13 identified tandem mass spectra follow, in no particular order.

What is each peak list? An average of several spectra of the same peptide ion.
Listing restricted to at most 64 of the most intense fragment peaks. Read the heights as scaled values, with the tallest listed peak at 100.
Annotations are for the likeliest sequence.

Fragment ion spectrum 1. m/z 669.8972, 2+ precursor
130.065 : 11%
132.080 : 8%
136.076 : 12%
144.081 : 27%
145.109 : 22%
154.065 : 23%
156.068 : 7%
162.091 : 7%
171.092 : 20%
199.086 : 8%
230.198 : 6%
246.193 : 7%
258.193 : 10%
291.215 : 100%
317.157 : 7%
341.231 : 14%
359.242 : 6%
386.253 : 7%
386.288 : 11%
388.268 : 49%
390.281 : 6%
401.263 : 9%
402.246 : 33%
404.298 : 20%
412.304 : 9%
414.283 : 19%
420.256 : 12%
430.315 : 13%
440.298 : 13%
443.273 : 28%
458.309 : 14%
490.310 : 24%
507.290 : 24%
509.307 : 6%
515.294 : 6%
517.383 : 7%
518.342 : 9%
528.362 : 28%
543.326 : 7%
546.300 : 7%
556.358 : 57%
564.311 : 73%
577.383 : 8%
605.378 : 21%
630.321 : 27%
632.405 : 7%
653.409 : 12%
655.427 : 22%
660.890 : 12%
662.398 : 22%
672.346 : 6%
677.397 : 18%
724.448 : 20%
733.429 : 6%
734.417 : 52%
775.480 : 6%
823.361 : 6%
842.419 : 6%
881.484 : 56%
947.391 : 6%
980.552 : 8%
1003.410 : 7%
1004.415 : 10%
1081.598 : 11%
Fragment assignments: {"y1+ +K(+144.10)": 291.215, "y2+ +E": 420.256, "y3+ +S": 507.290, "y4+ +G": 564.311, "y5+ +I": 677.397, "y6+ +G": 734.417, "y7+ +F": 881.484, "y8+ +V": 980.552, "y9+ +T": 1081.598, "b1+ +(+144.10)-L": 258.193, "b2+ +T": 359.242, "b3+ +V": 458.309, "b4+ +F": 605.378, "b5+ +G": 662.398, "b6+ +I": 775.480, "y2-H2O+": 402.246, "y4-H2O+": 546.300, "b2-H2O+": 341.231, "b3-H2O+": 440.298, "a1+": 230.198, "a3+": 430.315, "a4+": 577.383, "p-H2O++": 660.890, "tag ion": 145.109}
Proposed sequence: (+144.10)-LTVFGIGSEK(+144.10)
Estimated probability: 99%

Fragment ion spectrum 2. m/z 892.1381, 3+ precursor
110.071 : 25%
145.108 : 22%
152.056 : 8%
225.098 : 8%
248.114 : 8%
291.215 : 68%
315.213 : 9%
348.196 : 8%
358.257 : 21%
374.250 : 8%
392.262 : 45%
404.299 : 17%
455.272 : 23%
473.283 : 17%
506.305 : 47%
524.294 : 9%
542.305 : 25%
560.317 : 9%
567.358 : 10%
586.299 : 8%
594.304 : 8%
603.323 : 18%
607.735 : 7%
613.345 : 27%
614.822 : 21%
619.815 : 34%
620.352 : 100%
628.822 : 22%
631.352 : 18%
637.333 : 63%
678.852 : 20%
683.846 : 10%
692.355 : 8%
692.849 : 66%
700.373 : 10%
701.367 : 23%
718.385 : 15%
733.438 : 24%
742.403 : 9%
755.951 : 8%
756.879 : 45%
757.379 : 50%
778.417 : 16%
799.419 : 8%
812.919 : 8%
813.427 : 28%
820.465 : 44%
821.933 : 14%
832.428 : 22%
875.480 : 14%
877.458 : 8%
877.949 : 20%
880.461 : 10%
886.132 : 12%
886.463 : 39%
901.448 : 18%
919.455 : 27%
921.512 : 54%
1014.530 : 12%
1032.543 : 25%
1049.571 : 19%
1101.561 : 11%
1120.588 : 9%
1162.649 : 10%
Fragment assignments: {"y1+ +K(+144.10)": 291.215, "y2+ +T": 392.262, "y3+ +N": 506.305, "y4+ +N": 620.352, "y5+ +I": 733.438, "y6+ +S": 820.465, "y7+ +T": 921.512, "y8+ +Q": 1049.571, "y9+ +L": 1162.649, "y12++ +HQQ": 778.417, "y13++ +S": 821.933, "y19++": 1101.561, "b2+ +(+144.10)-IG": 315.213, "b4+ +AS": 473.283, "b5+ +S": 560.317, "b6+ +A": 631.352, "b7+ +S": 718.385, "b8+ +N": 832.428, "b9+ +S": 919.455, "b10+ +L": 1032.543, "b12++ +SH": 628.822, "b13++ +Q": 692.849, "b14++ +Q": 756.879, "b15++ +L": 813.427, "b16++ +Q": 877.458, "y2-H2O+": 374.250, "y4-NH3+": 603.323, "b4-H2O+": 455.272, "b5-H2O+": 542.305, "b6-H2O+": 613.345, "b7-H2O+": 700.373, "b9-H2O+": 901.448, "b10-H2O+": 1014.530, "b12-H2O++": 619.815, "b13-H2O++": 683.846, "a3+": 358.257, "p-H2O+++": 886.132, "p-NH3+++": 886.463, "SH internal": 225.098, "imm(H)": 110.071, "tag ion": 145.108, "b14++ 13C": 757.379}
Proposed sequence: (+144.10)-IGASSASNSLSHQQLQTSINNTK(+144.10)
Estimated probability: 99%

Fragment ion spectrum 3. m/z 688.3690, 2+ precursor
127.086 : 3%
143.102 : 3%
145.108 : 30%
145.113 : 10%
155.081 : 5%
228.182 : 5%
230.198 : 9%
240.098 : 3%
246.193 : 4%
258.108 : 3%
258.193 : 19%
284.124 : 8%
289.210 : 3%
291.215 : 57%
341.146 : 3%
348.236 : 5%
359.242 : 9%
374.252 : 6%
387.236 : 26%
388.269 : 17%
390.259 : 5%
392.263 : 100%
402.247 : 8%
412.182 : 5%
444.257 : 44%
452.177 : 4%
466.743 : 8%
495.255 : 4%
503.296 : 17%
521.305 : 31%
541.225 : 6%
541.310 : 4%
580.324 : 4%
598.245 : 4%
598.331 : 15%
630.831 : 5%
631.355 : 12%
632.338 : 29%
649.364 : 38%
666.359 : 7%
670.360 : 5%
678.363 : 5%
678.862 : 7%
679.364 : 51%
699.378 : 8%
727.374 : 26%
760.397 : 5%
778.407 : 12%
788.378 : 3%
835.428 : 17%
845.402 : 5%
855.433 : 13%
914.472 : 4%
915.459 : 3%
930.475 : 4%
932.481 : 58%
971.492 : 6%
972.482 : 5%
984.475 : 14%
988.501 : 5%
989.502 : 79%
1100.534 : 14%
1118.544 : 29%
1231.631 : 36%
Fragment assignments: {"y1+ +K(+144.10)": 291.215, "y2+ +T": 392.263, "y3+ +E": 521.305, "y4+ +Q": 649.364, "y5+ +E": 778.407, "y6+ +G": 835.428, "y7+ +P": 932.481, "y7++": 466.743, "y8+ +G": 989.502, "y8++": 495.255, "y9+ +E": 1118.544, "b1+ +(+144.10)-L": 258.193, "b2+ +E": 387.236, "b3+ +G": 444.257, "b4+ +P": 541.310, "b5+ +G": 598.331, "b6+ +E": 727.374, "b7+ +Q": 855.433, "b8+ +E": 984.475, "y2-H2O+": 374.252, "y3-H2O+": 503.296, "y4-H2O+": 631.355, "y4-NH3+": 632.338, "y5-H2O+": 760.397, "y7-H2O+": 914.472, "y7-NH3+": 915.459, "y8-H2O+": 971.492, "y8-NH3+": 972.482, "y9-H2O+": 1100.534, "b5-H2O+": 580.324, "a1+": 230.198, "a2+": 359.242, "a6+": 699.378, "p-H2O++": 679.364, "GP-CO internal": 127.086, "GP internal": 155.081, "EQ-H2O internal": 240.098, "EQ internal": 258.108, "EGP internal": 284.124, "EGPG internal": 341.146, "PGEQ internal": 412.182, "PGEQE internal": 541.225, "tag ion": 145.108}
Proposed sequence: (+144.10)-LEGPGEQETK(+144.10)
Estimated probability: 99%

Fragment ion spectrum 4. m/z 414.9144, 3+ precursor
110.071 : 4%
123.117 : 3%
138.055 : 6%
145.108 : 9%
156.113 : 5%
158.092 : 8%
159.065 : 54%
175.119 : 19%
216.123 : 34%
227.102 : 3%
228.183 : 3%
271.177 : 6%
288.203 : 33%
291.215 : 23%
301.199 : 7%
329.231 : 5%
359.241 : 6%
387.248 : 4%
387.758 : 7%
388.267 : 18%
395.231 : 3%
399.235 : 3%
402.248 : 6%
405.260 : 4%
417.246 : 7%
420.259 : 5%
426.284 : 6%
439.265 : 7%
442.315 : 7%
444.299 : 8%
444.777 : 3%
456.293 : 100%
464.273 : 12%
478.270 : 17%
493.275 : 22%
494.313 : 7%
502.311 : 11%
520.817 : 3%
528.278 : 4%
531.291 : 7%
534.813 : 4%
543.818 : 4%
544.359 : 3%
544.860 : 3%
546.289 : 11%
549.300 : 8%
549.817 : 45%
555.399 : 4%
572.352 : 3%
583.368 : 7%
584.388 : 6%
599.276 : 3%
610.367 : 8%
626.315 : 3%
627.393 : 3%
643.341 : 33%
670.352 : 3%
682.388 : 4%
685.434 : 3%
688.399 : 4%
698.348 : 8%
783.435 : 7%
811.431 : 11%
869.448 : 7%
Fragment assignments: {"y1+ +R": 175.119, "y2+ +L": 288.203, "y3+ +E": 417.246, "y4+ +E": 546.289, "y5+ +P": 643.341, "y8++ +VSR": 493.275, "b3+ +(+144.10)-IVS": 444.299, "b7++": 478.270, "b8++ +L": 534.813, "y1-NH3+": 158.092, "y2-NH3+": 271.177, "y3-H2O+": 399.235, "y4-H2O+": 528.278, "y5-NH3+": 626.315, "y7-NH3+": 869.448, "b3-H2O+": 426.284, "b4-NH3+": 583.368, "tag ion": 145.108}
Proposed sequence: (+144.10)-IVSRPEELR
Estimated probability: 99%

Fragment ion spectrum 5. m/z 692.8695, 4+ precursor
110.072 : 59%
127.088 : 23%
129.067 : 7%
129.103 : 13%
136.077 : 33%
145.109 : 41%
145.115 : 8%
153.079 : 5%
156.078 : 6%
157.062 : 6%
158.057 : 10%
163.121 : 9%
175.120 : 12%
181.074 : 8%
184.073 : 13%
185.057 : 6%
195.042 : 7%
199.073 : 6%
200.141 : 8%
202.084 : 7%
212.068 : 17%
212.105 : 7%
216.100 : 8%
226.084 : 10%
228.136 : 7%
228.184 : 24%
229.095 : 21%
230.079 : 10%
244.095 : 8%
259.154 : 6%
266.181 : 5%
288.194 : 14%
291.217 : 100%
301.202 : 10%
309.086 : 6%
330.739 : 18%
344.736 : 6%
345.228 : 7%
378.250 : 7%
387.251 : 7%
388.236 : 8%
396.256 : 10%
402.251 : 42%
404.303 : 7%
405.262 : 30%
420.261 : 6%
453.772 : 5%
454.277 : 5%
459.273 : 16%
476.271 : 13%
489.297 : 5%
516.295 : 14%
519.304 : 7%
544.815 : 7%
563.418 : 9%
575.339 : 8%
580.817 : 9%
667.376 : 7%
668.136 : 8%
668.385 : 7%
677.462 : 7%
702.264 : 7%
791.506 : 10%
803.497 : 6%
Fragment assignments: {"y1+ +K(+144.10)": 291.217, "y2+ +K(+144.10)": 563.418, "y3+ +N": 677.462, "y4+ +N": 791.506, "y4++": 396.256, "y5++ +W": 489.297, "y8++ +NNQ": 667.376, "b3++ +(+144.10)-K(+144.10)TG": 288.194, "b4++ +I": 344.736, "b5+ +D": 803.497, "b5++": 402.251, "b6++ +N": 459.273, "b7++ +N": 516.295, "b8++ +E": 580.817, "y6-NH3++": 544.815, "tag ion": 145.109}
Proposed sequence: (+144.10)-K(+144.10)TGIDNNEQFNNQWNNK(+144.10)K(+144.10)
Estimated probability: 99%

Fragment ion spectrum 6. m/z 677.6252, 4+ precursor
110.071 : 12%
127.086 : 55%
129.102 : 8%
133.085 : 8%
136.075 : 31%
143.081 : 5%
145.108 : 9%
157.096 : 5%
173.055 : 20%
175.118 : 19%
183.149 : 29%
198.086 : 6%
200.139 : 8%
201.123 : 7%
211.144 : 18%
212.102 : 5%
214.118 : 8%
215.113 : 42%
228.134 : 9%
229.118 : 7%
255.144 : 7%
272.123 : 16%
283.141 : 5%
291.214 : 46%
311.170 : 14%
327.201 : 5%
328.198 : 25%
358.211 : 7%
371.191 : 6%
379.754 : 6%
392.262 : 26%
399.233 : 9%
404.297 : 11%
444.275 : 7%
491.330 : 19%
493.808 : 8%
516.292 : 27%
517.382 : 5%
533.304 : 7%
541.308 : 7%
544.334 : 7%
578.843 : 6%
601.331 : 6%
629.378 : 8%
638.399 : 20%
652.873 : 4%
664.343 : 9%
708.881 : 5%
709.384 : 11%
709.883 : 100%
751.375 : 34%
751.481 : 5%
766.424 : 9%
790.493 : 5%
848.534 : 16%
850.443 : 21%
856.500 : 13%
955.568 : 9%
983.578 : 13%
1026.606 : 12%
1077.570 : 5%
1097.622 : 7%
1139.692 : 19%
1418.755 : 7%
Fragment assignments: {"y1+ +R": 175.118, "y5+": 533.304, "y6+ +M": 664.343, "y7+ +S": 751.375, "y8+ +V": 850.443, "y10+ +NI": 1077.570, "b4++": 379.754, "b5++ +E": 444.275, "b6++ +V": 493.808, "b7++ +T": 544.334, "b10+ +SED": 1418.755, "b10++": 709.883, "b11++ +I": 766.424, "y3-NH3+": 328.198, "b8-H2O++": 578.843, "IVN internal": 327.201, "tag ion": 145.108}
Proposed sequence: (+144.10)-ILK(+144.10)DEVTSEDIVNIVSMSTGIR
Estimated probability: 99%

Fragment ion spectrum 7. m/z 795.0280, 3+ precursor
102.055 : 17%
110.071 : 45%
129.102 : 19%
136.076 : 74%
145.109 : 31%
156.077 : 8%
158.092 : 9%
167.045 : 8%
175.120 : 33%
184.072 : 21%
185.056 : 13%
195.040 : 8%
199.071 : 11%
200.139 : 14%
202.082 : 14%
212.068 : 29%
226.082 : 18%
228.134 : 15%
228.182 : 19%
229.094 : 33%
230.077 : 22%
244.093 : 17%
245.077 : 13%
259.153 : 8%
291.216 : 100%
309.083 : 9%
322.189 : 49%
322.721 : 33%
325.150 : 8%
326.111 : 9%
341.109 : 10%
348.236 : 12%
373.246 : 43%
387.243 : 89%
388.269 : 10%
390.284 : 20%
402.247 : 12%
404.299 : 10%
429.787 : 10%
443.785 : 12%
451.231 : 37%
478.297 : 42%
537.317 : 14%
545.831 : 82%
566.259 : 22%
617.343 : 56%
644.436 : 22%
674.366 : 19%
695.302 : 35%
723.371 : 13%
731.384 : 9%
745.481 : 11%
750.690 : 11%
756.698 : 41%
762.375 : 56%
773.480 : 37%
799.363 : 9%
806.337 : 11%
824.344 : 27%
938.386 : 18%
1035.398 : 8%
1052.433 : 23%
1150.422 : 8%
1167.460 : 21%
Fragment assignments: {"y1+ +R": 175.120, "y2+ +F": 322.189, "y3+ +E": 451.231, "y4+ +D": 566.259, "y5+ +E": 695.302, "y6+ +E": 824.344, "y7+ +N": 938.386, "y8+ +N": 1052.433, "y9+ +D": 1167.460, "b3+ +(+144.10)-K(+144.10)LN": 644.436, "b3++": 322.721, "b4+ +E": 773.480, "b4++": 387.243, "b5++ +I": 443.785, "y1-NH3+": 158.092, "y6-H2O+": 806.337, "y8-NH3+": 1035.398, "y9-NH3+": 1150.422, "b6-H3PO4++": 478.297, "b8-H3PO4++": 617.343, "b9-H3PO4++": 674.366, "b10-H3PO4++": 731.384, "a4+": 745.481, "p-H3PO4+++": 762.375, "LN-CO internal": 200.139, "DN-CO internal": 202.082, "NE-H2O internal": 226.082, "LN internal": 228.134, "NN internal": 229.094, "DN internal": 230.077, "NE internal": 244.093, "ED internal": 245.077, "imm(E)": 102.055, "imm(Y)": 136.076, "tag ion": 145.109}
Proposed sequence: (+144.10)-K(+144.10)LNEIS(+79.97)YDNNEEDEFR
Estimated probability: 99%

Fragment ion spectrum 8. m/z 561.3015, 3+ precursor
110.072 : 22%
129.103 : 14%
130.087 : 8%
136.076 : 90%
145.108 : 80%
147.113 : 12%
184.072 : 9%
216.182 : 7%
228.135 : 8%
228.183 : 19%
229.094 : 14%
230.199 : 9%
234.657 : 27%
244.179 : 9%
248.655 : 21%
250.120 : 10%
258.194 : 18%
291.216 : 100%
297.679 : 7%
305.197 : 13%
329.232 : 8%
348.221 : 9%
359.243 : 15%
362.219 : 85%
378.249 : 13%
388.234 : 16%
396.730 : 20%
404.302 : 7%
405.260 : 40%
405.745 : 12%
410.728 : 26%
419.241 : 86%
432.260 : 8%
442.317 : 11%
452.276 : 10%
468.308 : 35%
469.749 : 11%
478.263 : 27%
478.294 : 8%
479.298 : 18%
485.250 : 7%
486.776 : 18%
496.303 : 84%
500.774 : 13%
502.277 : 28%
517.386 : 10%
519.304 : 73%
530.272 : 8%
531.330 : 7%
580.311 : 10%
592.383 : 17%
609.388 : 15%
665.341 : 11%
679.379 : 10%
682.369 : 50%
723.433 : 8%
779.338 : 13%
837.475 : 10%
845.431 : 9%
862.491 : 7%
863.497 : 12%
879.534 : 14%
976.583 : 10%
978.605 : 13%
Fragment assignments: {"y1+ +K(+144.10)": 291.216, "y2+ +N": 405.260, "y3+ +N": 519.304, "y4+ +Y": 682.369, "y5+ +Y": 845.431, "b1+ +(+144.10)-I": 258.194, "b2+ +T": 359.243, "b3+ +H": 496.303, "b3++": 248.655, "b4+ +I": 609.388, "b4++": 305.197, "b5+ +N": 723.433, "b5++": 362.219, "b6+ +N": 837.475, "b6++": 419.241, "b7++ +Y": 500.774, "y2-NH3+": 388.234, "y3-NH3+": 502.277, "y4-NH3+": 665.341, "b3-H2O+": 478.294, "b6-NH3++": 410.728, "a1+": 230.199, "a3+": 468.308, "IN internal": 228.135, "NN internal": 229.094, "imm(H)": 110.072, "imm(Y)": 136.076, "tag ion": 145.108}
Proposed sequence: (+144.10)-ITHINNYYNNK(+144.10)
Estimated probability: 99%

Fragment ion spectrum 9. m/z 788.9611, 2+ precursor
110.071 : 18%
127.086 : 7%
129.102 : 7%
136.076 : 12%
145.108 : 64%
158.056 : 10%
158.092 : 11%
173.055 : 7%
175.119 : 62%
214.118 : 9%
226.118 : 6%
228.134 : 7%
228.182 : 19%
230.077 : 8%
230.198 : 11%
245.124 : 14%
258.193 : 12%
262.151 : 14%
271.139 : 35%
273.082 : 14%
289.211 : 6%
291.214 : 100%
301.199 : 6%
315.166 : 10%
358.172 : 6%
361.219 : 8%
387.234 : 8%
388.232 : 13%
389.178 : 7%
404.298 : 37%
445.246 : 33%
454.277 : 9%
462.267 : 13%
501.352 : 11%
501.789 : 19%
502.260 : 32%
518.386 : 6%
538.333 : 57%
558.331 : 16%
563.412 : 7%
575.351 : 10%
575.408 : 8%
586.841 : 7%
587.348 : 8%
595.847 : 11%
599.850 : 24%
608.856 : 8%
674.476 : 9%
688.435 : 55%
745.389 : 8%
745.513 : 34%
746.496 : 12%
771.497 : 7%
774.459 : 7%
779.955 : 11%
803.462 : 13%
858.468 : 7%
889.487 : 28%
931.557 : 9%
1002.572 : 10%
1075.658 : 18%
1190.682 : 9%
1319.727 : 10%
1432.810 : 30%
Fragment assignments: {"y1+ +R": 175.119, "y2+ +S": 262.151, "y3+ +V": 361.219, "y4+ +T": 462.267, "y5+ +L": 575.351, "y6+ +L": 688.435, "y7+ +D": 803.462, "y8+ +K(+144.10)": 1075.658, "y8++": 538.333, "y9+ +D": 1190.682, "y9++": 595.847, "y10+ +E": 1319.727, "b1+ +(+144.10)-L": 258.193, "b2+ +E": 387.234, "b3+ +D": 502.260, "b4+ +K(+144.10)": 774.459, "b5+ +D": 889.487, "b5++": 445.246, "b6+ +L": 1002.572, "b6++": 501.789, "b7++ +L": 558.331, "b8++ +T": 608.856, "y1-NH3+": 158.092, "y2-NH3+": 245.124, "y9-H2O++": 586.841, "b8-H2O++": 599.850, "a1+": 230.198, "p-H2O++": 779.955, "DK(+144.10) internal": 388.232, "tag ion": 145.108, "y9-H2O++ 13C": 587.348}
Proposed sequence: (+144.10)-LEDK(+144.10)DLLTVSR
Estimated probability: 99%

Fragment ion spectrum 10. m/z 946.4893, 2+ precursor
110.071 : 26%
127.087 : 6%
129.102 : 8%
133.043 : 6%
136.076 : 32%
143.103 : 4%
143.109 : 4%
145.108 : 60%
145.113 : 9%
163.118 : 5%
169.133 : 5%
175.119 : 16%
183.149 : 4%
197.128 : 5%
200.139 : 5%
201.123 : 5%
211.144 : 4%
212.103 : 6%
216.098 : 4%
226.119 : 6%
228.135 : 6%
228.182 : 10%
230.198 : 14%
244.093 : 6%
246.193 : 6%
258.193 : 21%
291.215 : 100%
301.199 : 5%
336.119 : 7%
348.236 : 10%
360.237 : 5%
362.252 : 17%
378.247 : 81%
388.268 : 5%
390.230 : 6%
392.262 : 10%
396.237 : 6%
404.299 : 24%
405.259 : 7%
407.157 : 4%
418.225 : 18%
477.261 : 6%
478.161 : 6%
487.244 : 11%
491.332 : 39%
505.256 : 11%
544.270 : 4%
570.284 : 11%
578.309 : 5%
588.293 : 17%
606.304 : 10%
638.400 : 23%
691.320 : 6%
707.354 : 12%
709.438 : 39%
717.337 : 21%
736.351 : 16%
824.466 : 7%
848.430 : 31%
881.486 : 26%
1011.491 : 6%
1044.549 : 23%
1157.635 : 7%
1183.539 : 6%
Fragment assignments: {"y1+ +K(+144.10)": 291.215, "y2+ +S": 378.247, "y3+ +L": 491.332, "y4+ +F": 638.400, "y5+ +A": 709.438, "y6+ +D": 824.466, "y7+ +G": 881.486, "y8+ +Y": 1044.549, "y9+ +I": 1157.635, "b1+ +(+144.10)-I": 258.193, "b2+ +C(+57.02)": 418.225, "b3+ +S": 505.256, "b4+ +T": 606.304, "b6+ +EI": 848.430, "b7+ +Y": 1011.491, "b9+ +GD": 1183.539, "y2-H2O+": 360.237, "b3-H2O+": 487.244, "b4-H2O+": 588.293, "b5-H2O+": 717.337, "a1+": 230.198, "a2+": 390.230, "a3+": 477.261, "a4+": 578.309, "LS internal": 201.123, "GDA internal": 244.093, "YGD internal": 336.119, "YGDA internal": 407.157, "C(+57.02)STE internal": 478.161, "imm(C(cam))": 133.043, "imm(Y)": 136.076, "tag ion": 145.108}
Proposed sequence: (+144.10)-IC(+57.02)STEIYGDAFLSK(+144.10)
Estimated probability: 99%

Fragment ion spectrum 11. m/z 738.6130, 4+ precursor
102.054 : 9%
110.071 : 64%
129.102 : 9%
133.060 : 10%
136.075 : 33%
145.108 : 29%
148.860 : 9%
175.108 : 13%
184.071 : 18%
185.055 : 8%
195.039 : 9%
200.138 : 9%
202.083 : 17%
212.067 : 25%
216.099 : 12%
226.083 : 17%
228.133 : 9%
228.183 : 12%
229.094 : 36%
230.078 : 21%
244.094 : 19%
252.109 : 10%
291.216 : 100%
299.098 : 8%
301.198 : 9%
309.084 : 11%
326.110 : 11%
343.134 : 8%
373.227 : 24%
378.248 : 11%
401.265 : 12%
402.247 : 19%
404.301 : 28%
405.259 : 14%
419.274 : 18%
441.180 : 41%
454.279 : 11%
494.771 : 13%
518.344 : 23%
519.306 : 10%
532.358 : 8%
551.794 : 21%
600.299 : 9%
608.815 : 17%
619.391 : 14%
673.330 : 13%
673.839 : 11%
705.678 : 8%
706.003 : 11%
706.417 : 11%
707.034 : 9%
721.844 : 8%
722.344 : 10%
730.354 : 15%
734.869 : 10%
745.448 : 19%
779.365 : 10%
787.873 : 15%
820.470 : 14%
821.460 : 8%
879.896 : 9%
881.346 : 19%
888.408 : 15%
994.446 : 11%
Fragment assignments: {"y1+ +K(+144.10)": 291.216, "y2+ +L": 404.301, "y3+ +N": 518.344, "y4+ +T": 619.391, "y5+ +S": 706.417, "y6+ +N": 820.470, "b4+": 745.448, "b4++": 373.227, "b6++ +EN": 494.771, "b7++ +N": 551.794, "b8++ +N": 608.815, "b9++ +E": 673.330, "b10++ +N": 730.354, "b11++ +D": 787.873, "b13++ +SN": 888.408, "y4-H2O++": 301.198, "b8-NH3++": 600.299, "b10-NH3++": 721.844, "b11-NH3++": 779.365, "b13-NH3++": 879.896, "NNN internal": 343.134, "imm(E)": 102.054, "tag ion": 145.108, "b9++ 13C": 673.839, "b10-NH3++ 13C": 722.344, "y6+ 13C": 821.460}
Proposed sequence: (+144.10)-K(+144.10)NVDENNNENDSNLNENSTNLK(+144.10)
Estimated probability: 99%

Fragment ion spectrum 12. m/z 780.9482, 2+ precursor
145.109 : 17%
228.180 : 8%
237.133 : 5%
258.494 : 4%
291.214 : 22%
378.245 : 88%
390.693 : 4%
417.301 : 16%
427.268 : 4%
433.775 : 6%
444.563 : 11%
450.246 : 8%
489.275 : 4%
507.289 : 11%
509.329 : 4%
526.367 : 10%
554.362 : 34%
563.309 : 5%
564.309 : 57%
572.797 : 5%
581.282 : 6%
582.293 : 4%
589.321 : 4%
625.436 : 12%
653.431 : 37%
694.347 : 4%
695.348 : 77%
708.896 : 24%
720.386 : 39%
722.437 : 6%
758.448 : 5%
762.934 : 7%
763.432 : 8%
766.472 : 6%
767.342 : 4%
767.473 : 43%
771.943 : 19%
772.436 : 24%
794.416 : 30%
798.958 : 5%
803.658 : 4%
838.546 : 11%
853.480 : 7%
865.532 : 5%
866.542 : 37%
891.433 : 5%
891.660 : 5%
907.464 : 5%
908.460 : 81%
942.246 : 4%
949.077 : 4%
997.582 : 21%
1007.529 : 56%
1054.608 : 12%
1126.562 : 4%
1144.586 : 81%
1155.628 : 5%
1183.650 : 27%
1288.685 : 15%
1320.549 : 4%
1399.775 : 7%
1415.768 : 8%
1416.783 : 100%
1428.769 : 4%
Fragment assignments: {"y1+ +K(+144.10)": 291.214, "y2+ +S": 378.245, "y3+ +E": 507.289, "y4+ +G": 564.309, "y5+ +M": 695.348, "y6+ +V": 794.416, "y7+ +N": 908.460, "y8+ +V": 1007.529, "y9+ +H": 1144.586, "y9++": 572.797, "b1+ +(+144.10)-K(+144.10)": 417.301, "b2+ +H": 554.362, "b3+ +V": 653.431, "b4+ +N": 767.473, "b5+ +V": 866.542, "b5++": 433.775, "b6+ +M": 997.582, "b7+ +G": 1054.608, "b8+ +E": 1183.650, "y3-H2O+": 489.275, "y7-NH3+": 891.433, "a2+": 526.367, "a3+": 625.436, "a5+": 838.546, "p-H2O++": 771.943, "p-NH3++": 772.436, "HV internal": 237.133, "HVNV internal": 450.246, "tag ion": 145.109}
Proposed sequence: (+144.10)-K(+144.10)HVNVMGESK(+144.10)
Estimated probability: 99%

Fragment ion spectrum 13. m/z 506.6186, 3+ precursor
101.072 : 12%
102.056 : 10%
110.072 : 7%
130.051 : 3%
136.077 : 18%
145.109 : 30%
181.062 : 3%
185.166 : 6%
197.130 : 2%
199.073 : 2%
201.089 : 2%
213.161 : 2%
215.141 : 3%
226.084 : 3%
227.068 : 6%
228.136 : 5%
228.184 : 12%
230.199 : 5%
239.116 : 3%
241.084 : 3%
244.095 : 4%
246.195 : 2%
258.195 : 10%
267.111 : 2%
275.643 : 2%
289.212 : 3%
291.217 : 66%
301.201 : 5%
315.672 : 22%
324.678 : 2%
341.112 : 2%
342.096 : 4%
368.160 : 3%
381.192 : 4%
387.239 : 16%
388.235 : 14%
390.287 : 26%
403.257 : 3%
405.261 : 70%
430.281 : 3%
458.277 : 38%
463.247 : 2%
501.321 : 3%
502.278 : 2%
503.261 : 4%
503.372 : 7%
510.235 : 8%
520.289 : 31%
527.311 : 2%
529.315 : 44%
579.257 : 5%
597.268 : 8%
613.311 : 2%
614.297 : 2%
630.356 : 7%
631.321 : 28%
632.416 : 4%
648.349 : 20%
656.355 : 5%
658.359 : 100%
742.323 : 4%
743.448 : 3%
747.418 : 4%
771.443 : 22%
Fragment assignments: {"y1+ +K(+144.10)": 291.217, "y2+ +N": 405.261, "y3+ +D": 520.289, "y4+ +Q": 648.349, "y4++": 324.678, "y5+ +V": 747.418, "b1+ +(+144.10)-I": 258.195, "b2+ +E": 387.239, "b3+ +A": 458.277, "b4+ +A": 529.315, "b5+ +E": 658.359, "b6+ +L": 771.443, "y2-NH3+": 388.235, "y3-H2O+": 502.278, "y3-NH3+": 503.261, "y4-NH3+": 631.321, "y4-H2O++": 315.672, "a1+": 230.199, "a3+": 430.281, "a4+": 501.321, "a5+": 630.356, "a6+": 743.448, "LV-CO internal": 185.166, "EA internal": 201.089, "LV internal": 213.161, "VQ internal": 228.136, "QD internal": 244.095, "imm(Q)": 101.072, "imm(E)": 102.056, "tag ion": 145.109}
Proposed sequence: (+144.10)-IEAAELVQDNK(+144.10)
Estimated probability: 99%

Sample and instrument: Species: Plasmodium falciparum. Frag. method: HCD.